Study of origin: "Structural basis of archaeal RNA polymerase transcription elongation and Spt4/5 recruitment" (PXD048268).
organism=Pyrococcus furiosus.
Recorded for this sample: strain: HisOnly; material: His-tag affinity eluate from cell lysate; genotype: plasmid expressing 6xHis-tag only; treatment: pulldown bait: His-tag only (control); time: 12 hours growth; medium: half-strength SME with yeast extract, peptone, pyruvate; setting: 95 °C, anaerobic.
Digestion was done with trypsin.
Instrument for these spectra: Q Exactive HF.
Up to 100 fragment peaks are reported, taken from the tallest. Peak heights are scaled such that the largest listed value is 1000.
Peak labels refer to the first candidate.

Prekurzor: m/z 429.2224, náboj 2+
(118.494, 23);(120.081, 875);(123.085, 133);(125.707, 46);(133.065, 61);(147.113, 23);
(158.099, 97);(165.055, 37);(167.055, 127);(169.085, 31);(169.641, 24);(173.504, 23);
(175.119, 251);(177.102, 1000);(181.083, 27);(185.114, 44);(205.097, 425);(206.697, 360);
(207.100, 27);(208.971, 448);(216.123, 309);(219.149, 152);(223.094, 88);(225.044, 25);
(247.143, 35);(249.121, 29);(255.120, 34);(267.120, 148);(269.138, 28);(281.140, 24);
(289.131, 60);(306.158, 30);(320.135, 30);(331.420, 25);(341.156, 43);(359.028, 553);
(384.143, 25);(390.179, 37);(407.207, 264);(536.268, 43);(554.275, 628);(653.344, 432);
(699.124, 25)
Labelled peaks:
- 175.119: y1 +R
- 306.158: y2 +M
- 407.207: y3 +T
- 554.275: y4 +F
- 653.344: y5 +V
- 205.097: b2 +GF
- 289.131: y2-NH3
- 390.179: y3-NH3
- 536.268: y4-H2O
- 177.102: a2
- 219.149: int. FV-CO
- 247.143: int. FV
- 249.121: int. FT
- 120.081: imm F
Rank 1: GFVFTMR (confidence 0.99)
PTMs: none
Formula: C40H60N10O9S
Calculated monoisotopic mass: 856.4265 Da
Bond coverage: 5 of 6
Source protein: PUA domain-containing protein (PF0071, Q8U4L1)
Protein positions: 125-131
Observed mass: 856.430 Da